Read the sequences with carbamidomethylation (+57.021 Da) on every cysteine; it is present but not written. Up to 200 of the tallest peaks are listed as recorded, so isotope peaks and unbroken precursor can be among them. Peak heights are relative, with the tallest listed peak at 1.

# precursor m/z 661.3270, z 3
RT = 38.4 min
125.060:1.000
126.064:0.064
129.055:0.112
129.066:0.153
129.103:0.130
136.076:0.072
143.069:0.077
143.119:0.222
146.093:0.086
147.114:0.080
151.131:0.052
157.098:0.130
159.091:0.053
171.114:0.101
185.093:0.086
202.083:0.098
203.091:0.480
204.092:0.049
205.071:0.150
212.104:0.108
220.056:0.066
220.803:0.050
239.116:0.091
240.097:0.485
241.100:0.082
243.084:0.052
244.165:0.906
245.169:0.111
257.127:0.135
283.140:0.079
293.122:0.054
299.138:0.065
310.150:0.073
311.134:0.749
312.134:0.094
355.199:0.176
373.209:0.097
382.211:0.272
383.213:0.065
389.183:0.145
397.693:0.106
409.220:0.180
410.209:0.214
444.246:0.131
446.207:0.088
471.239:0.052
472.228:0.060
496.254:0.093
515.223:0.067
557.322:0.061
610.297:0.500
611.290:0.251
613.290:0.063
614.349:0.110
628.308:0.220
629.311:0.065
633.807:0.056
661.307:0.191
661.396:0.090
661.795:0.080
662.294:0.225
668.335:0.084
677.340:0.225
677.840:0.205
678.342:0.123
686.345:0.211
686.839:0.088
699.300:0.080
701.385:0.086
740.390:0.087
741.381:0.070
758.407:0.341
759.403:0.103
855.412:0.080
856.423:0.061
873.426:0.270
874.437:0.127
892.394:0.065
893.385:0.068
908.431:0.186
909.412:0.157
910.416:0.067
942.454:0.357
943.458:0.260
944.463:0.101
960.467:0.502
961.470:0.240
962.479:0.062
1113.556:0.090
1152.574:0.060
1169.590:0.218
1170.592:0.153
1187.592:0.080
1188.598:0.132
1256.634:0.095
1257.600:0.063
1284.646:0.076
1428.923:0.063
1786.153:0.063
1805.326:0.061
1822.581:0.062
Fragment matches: y1 +K at 147.114, y2 +P at 244.165, y3 +E at 373.209, y4 +A at 444.246, y5 +L at 557.322, y6 +G at 614.349, y7 +S at 701.385, y8 +G at 758.407, y9 +D at 873.426, y10 +S at 960.467, y13 +GGL at 1187.592, y15 2+ +PS at 686.345, b2 +[Gln->pyro-Glu]-QQ at 240.097, b3 +A at 311.134, b4 +V at 410.209, b6 +SN at 611.290, b10 at 909.412, y1-H2O at 129.103, y3-H2O at 355.199, y8-H2O at 740.390, y8-NH3 at 741.381, y9-H2O at 855.412, y10-H2O at 942.454, y10-NH3 2+ at 472.228, y12-NH3 at 1113.556, y13-H2O at 1169.590, y14-H2O at 1256.634, y14-NH3 at 1257.600, y15-H2O 2+ at 677.340, b3-H2O at 293.122, b10-NH3 at 892.394, a2 at 212.104, a3 at 283.140, a4 at 382.211, AV-CO internal at 143.119, PS-CO internal at 157.098, AV internal at 171.114, PS internal at 185.093, SN internal at 202.083, SNP internal at 299.138, b2 13C at 241.100, y2 13C at 245.169, a4 13C at 383.213, y15-H2O 2+ 13C at 677.840, y15-H2O 2+ 13C2 at 678.342, y8 13C at 759.403, y9-H2O 13C at 856.423, b10 13C at 910.416, y10-H2O 13C at 943.458, y10-H2O 13C2 at 944.463, y10 13C at 961.470, y10 13C2 at 962.479, y13-H2O 13C at 1170.592
Best candidate: [Gln->pyro-Glu]-QQAVSNPSGGLSDGSGLAEPK (prob. 90%)
Modified residues: cyclisation to pyroglutamate on the N-terminus
Calculated monoisotopic mass: 1980.9389 Da
Mass error: +10.2 ppm
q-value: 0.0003
Protein match: glucan 1,4-alpha-glucosidase (AO090003000321, Q2ULP9)
Organism: Aspergillus oryzae
Precursor neutral mass: 1980.959 Da

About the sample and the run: The study covers Lathyrus oleraceus and Aspergillus oryzae RIB40. Aqueous extracts of colonized peas; SDC lysis, TCEP/CAA reduction-alkylation, Lys-C/trypsin digestion, C18 cleanup; nanoLC C18 85 min gradient, Orbitrap Exploris 480 DDA HCD, technical triplicates. Digestion: trypsin. Acquisition was done on Orbitrap Exploris 480.